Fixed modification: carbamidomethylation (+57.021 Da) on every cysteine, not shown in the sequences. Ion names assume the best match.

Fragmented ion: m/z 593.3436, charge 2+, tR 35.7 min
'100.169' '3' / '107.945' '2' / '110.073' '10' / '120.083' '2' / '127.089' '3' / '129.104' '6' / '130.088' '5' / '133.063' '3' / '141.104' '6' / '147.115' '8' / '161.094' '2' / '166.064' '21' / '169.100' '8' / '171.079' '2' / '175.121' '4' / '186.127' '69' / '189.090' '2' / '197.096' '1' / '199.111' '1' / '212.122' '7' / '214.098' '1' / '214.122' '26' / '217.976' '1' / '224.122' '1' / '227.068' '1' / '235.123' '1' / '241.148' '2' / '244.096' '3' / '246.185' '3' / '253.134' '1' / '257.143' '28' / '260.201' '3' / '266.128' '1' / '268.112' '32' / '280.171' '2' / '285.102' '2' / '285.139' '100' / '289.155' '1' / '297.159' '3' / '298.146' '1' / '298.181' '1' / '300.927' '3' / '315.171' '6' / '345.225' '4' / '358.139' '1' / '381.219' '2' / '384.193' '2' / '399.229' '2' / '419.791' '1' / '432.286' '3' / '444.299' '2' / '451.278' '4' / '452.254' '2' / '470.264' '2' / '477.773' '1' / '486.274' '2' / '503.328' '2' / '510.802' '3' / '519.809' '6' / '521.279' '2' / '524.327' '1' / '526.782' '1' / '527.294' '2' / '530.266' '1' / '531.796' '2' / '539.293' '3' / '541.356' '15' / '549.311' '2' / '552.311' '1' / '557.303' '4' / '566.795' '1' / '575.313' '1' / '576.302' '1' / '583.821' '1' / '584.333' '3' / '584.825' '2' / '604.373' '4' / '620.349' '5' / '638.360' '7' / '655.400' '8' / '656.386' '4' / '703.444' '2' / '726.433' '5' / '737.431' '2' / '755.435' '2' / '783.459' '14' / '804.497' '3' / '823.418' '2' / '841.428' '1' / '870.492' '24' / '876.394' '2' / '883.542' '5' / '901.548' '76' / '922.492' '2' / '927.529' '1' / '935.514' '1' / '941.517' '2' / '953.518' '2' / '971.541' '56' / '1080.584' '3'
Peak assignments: 147.115: y1 +K, 246.185: y2 +V, 432.286: y4 +SV, 503.328: y5 +A, 604.373: y6 +T, 703.444: y7 +V, 804.497: y8 +T, 901.548: y9 +P, 451.278: y9 2+, 519.809: y10 2+ +H, 285.139: b2 +FH, 841.428: b8, 129.104: y1-H2O, 130.088: y1-NH3, 883.542: y9-H2O, 510.802: y10-H2O 2+, 823.418: b8-H2O, 922.492: b9-H2O, 257.143: a2, 584.333: prec-H2O 2+, 584.825: prec-NH3 2+, 280.171: PTV-H2O internal, 298.181: PTV internal, 399.229: PTVT internal, 470.264: PTVTA internal, 557.303: PTVTAS internal, 110.073: immonium H, 120.083: immonium F
Candidate sequences:
1. FHPTVTASVVK, 99%
PTMs: none
Molecular formula: C55H88N14O15
Monoisotopic mass: 1184.6554 Da
From protein: Glutamate dehydrogenase (gdhA, A0A1D2LUZ6)
Position in protein: 100-110
Order taken from the database: none

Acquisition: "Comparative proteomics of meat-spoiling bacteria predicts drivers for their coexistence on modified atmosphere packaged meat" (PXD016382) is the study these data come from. Recorded for this sample: material: bacterial cells; medium: meat simulation medium; time: exponential growth phase. Digestion: trypsin. Fragment spectra were generated by HCD and measured on Q Exactive HF-X.